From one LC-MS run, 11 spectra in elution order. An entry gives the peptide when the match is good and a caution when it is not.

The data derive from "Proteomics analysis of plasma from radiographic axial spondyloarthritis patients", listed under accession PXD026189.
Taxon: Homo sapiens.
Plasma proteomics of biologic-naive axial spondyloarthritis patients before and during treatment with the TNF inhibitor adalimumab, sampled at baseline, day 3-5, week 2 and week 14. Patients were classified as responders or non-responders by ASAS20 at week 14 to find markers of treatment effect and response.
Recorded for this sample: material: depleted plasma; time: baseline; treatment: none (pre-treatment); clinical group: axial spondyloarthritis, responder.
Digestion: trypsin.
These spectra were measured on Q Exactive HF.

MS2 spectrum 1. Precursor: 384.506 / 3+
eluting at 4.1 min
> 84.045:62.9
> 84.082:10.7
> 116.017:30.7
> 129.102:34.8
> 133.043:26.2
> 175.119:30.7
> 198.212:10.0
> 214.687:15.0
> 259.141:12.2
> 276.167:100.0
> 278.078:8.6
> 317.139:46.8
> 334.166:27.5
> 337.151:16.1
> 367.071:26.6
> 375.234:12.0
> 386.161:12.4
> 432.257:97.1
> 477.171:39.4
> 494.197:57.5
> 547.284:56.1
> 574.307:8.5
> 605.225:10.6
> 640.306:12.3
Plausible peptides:
1. RC[+57.0215]C[+57.0215]QDGVTR (prob. 0.99)
Modified residues: carbamidomethylation on C2 and carbamidomethylation on C3
Bond coverage: 7 of 8
Peaks accounted for:
y_1 175.12
y_2 276.17
y_3 375.23
y_4 432.26
y_5 547.28
b_2 317.14
b_3 477.17
b_4 605.23
y_2-NH3 259.14
imm. Q-NH3 84.05
imm. C(cam) 133.04

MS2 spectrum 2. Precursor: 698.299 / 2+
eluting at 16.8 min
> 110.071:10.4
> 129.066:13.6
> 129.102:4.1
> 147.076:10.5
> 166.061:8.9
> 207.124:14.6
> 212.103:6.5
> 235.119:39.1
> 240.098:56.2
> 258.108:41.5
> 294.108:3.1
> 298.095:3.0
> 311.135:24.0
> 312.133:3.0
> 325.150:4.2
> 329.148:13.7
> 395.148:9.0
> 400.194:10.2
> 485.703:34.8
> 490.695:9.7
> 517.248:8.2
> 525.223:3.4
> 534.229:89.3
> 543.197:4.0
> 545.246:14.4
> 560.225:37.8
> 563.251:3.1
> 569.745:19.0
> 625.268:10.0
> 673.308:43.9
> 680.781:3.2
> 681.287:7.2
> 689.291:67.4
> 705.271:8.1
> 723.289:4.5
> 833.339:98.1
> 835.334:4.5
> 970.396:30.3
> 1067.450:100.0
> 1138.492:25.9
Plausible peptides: no peptide assigned

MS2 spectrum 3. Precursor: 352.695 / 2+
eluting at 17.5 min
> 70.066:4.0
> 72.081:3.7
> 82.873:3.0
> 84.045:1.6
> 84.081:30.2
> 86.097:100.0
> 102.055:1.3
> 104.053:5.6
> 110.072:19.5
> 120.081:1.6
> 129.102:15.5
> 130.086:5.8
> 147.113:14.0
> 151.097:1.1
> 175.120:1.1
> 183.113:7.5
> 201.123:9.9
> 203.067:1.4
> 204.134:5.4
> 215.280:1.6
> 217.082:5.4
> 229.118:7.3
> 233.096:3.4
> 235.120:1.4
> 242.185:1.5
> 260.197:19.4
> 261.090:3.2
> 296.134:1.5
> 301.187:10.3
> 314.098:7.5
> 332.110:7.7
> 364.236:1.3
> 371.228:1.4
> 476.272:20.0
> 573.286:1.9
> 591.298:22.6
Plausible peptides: unassigned

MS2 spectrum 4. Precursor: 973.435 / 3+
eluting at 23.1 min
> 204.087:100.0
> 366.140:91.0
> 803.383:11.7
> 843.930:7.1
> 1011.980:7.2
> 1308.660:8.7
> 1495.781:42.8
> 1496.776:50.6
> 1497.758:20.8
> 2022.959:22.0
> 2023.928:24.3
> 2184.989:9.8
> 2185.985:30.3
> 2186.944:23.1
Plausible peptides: no confident match

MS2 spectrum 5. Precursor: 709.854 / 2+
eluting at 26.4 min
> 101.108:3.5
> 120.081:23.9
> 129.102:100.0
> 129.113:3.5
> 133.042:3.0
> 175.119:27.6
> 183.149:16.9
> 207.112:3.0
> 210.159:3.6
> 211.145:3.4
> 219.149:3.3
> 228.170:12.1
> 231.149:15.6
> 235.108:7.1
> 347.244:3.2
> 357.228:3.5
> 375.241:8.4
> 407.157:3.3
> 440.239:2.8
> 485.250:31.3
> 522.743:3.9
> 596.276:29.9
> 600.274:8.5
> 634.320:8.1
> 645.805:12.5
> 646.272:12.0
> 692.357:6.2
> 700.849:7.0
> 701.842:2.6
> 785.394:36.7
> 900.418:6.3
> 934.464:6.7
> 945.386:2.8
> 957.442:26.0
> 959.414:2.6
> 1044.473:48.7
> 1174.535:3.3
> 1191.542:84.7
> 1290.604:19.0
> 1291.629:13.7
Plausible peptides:
1. KVFSGDGKDFYR (prob. 0.99)
Modified residues: none
Bond coverage: 9 of 11
Peaks accounted for:
y_1 175.12
y_3 485.25
y_4 600.27
y_6 785.39
y_7 900.42
y_8 957.44
y_9 1044.47
y_9^2 522.74
y_10 1191.54
y_10^2 596.28
y_11 1290.60
y_11^2 645.81
b_2 228.17
b_3 375.24
b_6 634.32
b_9 934.46
b_2-H2O 210.16
b_2-NH3 211.15
b_3-H2O 357.23
a_1 101.11
a_3 347.24
precursor-H2O^2 700.85
int(FS-CO) 207.11
int(FS) 235.11
int(FSGD) 407.16
imm. F 120.08
imm. R 129.11

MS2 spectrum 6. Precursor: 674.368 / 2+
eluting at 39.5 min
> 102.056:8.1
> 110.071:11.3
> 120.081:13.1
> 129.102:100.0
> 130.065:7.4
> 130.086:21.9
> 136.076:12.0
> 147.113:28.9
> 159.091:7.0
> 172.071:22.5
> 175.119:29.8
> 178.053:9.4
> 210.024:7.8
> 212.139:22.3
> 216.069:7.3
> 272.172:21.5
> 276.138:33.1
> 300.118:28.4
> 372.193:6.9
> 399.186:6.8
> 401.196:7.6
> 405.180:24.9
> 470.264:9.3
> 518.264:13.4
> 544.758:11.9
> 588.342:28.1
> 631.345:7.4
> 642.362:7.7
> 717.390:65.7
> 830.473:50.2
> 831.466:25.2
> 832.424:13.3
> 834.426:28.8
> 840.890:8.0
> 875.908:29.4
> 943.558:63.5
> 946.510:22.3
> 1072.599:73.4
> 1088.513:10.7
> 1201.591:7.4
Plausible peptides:
1. M[+15.9949]KELLETVVNR (prob. 0.99)
Modified residues: oxidation on M1
Bond coverage: 6 of 10
Peaks accounted for:
y_1 175.12
y_5 588.34
y_6 717.39
y_7 830.47
y_8 943.56
y_9 1072.60
b_2 276.14
b_3 405.18
b_4 518.26
b_5 631.35
b_2-CH4SO 212.14
imm. E 102.06

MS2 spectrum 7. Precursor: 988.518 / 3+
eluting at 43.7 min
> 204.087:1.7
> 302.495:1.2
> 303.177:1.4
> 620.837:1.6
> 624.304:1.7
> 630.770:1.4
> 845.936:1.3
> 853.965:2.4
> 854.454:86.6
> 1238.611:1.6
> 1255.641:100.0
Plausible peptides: unidentified

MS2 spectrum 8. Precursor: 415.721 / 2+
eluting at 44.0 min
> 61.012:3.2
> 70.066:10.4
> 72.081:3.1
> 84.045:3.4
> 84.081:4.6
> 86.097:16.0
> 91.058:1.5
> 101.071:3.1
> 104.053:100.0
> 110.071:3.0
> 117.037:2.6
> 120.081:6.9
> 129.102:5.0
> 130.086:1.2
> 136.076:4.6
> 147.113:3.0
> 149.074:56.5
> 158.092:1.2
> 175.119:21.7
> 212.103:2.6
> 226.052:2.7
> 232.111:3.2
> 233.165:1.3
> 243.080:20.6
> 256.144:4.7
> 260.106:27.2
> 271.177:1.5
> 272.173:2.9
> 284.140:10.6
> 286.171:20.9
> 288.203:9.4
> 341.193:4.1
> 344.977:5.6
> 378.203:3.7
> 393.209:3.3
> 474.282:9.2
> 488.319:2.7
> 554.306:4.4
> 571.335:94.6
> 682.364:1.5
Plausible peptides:
1. MAGPLWR (prob. 0.60)
2. MAGPWLR (prob. 0.05)
Peaks accounted for, taking the likeliest candidate:
y_1 175.12
y_3 474.28
y_4 571.34
y_4^2 286.17
b_3 260.11
y_1-NH3 158.09
y_4-NH3 554.31
y_6-NH3 682.36
a_3 232.11
imm. P 70.07
imm. L/I 86.10
imm. M 104.05

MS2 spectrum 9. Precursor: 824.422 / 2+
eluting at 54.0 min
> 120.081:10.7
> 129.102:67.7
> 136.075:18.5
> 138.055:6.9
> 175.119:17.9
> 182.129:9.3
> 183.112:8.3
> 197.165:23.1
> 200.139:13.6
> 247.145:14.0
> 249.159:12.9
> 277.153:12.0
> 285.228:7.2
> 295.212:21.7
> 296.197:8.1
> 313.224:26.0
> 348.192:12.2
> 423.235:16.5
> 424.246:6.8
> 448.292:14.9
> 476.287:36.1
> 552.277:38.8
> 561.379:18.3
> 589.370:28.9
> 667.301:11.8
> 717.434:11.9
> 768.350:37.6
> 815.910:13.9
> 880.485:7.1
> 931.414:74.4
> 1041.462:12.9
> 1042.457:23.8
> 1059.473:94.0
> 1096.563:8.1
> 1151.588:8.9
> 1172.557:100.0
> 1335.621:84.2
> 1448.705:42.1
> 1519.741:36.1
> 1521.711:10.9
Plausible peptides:
1. KALYLQYTDETFR (prob. 0.99)
Modified residues: none
Bond coverage: 11 of 12
Peaks accounted for:
y_1 175.12
y_3 423.24
y_4 552.28
y_5 667.30
y_6 768.35
y_7 931.41
y_8 1059.47
y_9 1172.56
y_10 1335.62
y_11 1448.71
y_12 1519.74
b_2 200.14
b_3 313.22
b_4 476.29
b_5 589.37
b_6 717.43
b_7 880.49
b_9 1096.56
y_8-H2O 1041.46
b_2-H2O 182.13
b_2-NH3 183.11
b_3-H2O 295.21
b_3-NH3 296.20
a_3 285.23
a_4 448.29
a_5 561.38
precursor-NH3^2 815.91
int(LY-CO) 249.16
int(LY) 277.15
int(ALY) 348.19
imm. F 120.08
imm. Y 136.08

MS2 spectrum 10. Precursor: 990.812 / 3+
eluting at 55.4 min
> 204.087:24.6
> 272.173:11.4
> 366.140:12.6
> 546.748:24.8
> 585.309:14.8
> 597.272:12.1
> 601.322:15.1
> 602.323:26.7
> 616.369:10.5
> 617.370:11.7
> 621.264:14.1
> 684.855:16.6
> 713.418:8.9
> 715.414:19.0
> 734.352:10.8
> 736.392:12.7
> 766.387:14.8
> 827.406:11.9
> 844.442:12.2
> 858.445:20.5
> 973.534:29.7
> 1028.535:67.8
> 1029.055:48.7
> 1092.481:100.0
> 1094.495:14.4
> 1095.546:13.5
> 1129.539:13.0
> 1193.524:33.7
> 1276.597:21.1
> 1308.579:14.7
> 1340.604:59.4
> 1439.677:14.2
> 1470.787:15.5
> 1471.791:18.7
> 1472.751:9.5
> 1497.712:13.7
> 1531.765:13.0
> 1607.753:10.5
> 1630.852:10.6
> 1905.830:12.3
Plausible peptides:
1. EVKVEKPTADAEAYVFTPNM[+15.9949]IC[+57.0215]AGGEK (prob. 0.90)
Modified residues: oxidation on M20 and carbamidomethylation on C22
Bond coverage: 8 of 26
Peaks accounted for:
y_6 621.26
y_7 734.35
y_10 1092.48
y_10^2 546.75
y_11 1193.52
y_11^2 597.27
y_12 1340.60
y_13 1439.68
b_6 713.42
b_13^2 684.86
b_14 1531.77
b_14^2 766.39
b_15 1630.85
y_11-CH4SO 1129.54
y_12-CH4SO 1276.60

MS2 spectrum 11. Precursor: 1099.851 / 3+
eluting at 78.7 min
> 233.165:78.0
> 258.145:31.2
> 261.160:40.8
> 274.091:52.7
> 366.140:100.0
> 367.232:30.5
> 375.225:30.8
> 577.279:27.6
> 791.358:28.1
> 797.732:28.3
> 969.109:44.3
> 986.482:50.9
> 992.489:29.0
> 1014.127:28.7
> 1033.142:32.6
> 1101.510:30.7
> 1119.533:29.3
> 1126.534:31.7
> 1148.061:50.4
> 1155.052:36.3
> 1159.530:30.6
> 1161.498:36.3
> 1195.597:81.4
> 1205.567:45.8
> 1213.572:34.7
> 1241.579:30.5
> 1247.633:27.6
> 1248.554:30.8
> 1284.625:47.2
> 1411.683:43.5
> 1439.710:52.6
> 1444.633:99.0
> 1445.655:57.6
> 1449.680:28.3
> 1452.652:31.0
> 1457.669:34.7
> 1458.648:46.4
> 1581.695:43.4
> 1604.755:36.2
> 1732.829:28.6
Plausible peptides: no confident match